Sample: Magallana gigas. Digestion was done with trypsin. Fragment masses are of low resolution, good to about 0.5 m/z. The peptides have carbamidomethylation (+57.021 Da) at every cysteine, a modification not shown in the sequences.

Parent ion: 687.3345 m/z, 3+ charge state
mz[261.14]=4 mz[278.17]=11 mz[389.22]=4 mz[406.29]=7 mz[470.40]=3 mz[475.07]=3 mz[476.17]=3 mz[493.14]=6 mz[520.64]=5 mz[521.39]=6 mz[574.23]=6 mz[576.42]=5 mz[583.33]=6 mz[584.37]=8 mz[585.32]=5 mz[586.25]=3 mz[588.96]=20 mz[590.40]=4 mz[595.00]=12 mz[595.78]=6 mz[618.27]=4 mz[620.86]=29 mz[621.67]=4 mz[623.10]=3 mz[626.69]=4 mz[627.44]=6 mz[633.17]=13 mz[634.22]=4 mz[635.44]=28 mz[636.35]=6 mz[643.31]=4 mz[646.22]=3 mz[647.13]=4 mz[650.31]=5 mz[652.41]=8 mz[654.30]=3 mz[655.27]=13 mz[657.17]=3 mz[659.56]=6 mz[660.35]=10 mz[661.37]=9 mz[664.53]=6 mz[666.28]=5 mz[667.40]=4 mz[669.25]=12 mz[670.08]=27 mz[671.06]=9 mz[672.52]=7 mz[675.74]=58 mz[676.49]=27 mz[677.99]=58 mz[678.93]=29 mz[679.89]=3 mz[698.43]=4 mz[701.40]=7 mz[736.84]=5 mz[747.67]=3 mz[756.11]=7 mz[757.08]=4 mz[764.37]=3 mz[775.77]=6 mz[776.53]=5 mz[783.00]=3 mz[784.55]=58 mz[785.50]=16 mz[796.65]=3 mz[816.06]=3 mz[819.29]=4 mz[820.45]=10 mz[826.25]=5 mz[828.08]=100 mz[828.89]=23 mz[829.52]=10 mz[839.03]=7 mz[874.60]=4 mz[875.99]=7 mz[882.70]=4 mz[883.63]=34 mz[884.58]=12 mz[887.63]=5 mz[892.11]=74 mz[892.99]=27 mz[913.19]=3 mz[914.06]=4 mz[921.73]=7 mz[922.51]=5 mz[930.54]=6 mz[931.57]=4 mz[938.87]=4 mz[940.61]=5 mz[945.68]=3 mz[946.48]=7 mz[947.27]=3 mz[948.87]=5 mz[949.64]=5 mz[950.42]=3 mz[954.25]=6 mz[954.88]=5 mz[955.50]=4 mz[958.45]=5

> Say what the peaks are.
826.25 = y7, 635.44 = y11²⁺, 784.55 = y14²⁺ +GQL, 828.08 = y15²⁺ +S, 595.00 = y16³⁺ +Q, 677.99 = b6, 892.11 = b8 or y16²⁺, 678.93 = b6 iso1

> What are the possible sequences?
* YNQSGQLTQTIQNHNTGR (high)

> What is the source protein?
Tripartite motif-containing protein 2 (CGI_10028068, K1QXP8), residues 404 to 421 (shared; other genes: 2).

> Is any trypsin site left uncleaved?
Zero.

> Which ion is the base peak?
The ion y15²⁺ gives the peak at m/z 828.08; it corresponds to the last 15 residues (SGQLTQTIQNHNTGR), charge 2+.

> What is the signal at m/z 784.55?
m/z 784.55 corresponds to y14²⁺, i.e. the last 14 residues (GQLTQTIQNHNTGR), charge 2+.